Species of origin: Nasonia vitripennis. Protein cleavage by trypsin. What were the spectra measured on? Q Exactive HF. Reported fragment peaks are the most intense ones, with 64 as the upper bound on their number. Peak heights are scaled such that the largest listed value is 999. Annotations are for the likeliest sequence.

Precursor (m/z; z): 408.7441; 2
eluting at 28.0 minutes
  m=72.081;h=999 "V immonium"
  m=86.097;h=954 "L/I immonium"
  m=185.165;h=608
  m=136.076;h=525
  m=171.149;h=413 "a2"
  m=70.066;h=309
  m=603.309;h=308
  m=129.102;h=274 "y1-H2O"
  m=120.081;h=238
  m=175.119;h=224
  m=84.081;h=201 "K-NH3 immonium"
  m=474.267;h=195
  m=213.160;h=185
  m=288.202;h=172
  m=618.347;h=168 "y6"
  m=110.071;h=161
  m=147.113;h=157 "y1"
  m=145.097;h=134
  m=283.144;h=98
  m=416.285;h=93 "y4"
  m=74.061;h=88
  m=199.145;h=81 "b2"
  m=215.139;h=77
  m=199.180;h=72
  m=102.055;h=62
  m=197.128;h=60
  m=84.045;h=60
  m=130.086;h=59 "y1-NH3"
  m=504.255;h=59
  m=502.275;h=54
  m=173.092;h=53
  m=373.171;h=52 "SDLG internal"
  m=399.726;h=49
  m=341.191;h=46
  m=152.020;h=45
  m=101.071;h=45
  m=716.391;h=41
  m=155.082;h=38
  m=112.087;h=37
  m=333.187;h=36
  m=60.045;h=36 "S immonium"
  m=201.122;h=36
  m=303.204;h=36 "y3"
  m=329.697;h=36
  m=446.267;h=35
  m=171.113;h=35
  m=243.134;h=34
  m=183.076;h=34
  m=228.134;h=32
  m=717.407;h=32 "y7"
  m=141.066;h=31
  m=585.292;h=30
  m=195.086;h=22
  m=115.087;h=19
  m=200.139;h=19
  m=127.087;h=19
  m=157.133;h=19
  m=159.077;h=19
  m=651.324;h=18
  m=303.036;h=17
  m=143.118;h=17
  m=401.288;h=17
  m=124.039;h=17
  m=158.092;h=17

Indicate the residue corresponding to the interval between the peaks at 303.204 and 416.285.
It works out to 113.081, which fits leucine or isoleucine (L/I) (residue mass 113.084).

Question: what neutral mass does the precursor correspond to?
The neutral mass is 815.474 Da, from (m/z − 1.00728) × 2.

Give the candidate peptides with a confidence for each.
  VVSDLGVK | almost certain, 98%